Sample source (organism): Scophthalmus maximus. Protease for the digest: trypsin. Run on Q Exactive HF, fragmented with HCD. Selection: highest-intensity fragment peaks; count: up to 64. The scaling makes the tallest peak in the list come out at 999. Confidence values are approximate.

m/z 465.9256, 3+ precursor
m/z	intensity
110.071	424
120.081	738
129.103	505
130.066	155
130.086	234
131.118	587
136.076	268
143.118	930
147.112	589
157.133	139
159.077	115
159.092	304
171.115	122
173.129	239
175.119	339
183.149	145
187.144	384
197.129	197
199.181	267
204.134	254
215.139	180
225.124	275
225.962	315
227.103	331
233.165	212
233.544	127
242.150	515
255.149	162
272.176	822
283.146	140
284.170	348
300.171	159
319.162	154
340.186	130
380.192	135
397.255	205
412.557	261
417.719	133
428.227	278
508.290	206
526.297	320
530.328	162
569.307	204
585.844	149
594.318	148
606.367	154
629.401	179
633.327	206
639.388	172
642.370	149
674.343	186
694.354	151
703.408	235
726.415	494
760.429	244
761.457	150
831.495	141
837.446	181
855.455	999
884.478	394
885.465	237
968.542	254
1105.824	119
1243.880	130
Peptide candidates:
1. LQWIESIELHK (0.99)
Modified residues: none; Intensity explained: 39%; Precursor neutral mass: 1394.755 Da
What each peak is:
855.455 → y7
147.112 → y1
242.150 → b2
129.103 → y1-H2O
726.415 → y6
110.071 → imm. H
284.170 → y2
526.297 → y4
159.092 → imm. W
428.227 → b3
225.124 → b2-NH3
968.542 → y8
130.086 → y1-NH3
633.327 → y10-NH3^2
508.290 → y4-H2O
397.255 → y3
569.307 → y9-NH3^2
837.446 → y7-H2O
639.388 → y5
380.192 → int ELH